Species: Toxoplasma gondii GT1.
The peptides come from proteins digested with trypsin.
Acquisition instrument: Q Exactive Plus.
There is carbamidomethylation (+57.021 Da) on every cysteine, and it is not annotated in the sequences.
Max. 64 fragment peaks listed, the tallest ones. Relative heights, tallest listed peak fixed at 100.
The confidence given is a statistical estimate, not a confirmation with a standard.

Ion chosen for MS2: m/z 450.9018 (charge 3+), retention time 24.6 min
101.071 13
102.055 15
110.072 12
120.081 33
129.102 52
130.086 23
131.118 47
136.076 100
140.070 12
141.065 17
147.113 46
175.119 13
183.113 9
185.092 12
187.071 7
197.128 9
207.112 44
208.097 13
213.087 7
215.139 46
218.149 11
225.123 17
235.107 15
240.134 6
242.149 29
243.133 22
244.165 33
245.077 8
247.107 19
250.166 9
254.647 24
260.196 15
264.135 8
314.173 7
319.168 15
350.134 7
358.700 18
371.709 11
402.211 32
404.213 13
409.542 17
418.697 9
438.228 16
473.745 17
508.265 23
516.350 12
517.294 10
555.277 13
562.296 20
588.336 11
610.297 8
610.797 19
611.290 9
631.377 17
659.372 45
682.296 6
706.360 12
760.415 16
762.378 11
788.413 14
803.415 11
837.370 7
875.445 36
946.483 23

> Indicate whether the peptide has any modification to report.
None.

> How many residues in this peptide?
Peptide length = 11 residues.

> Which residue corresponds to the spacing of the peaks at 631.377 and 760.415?
Here the gap is 129.038, a match for glutamate (E) with its residue mass of 129.043.

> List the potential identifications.
LQYADEDQKLK [confident]

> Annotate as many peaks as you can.
101.071 Imm-Q | 102.055 Imm-E | 129.102 y1-H2O | 130.086 y1-NH3 | 136.076 Imm-Y | 147.113 y1 | 225.123 b2-NH3 | 242.149 b2 | 250.166 y4-NH3 2+ | 260.196 y2 | 350.134 int. YAD | 371.709 y6-H2O 2+ | 438.228 y7 2+ | 473.745 y8 2+ | 516.350 y4 | 555.277 y9 2+ | 610.297 y10-H2O 2+ | 610.797 y10-NH3 2+ | 631.377 y5 | 760.415 y6 | 875.445 y7 | 946.483 y8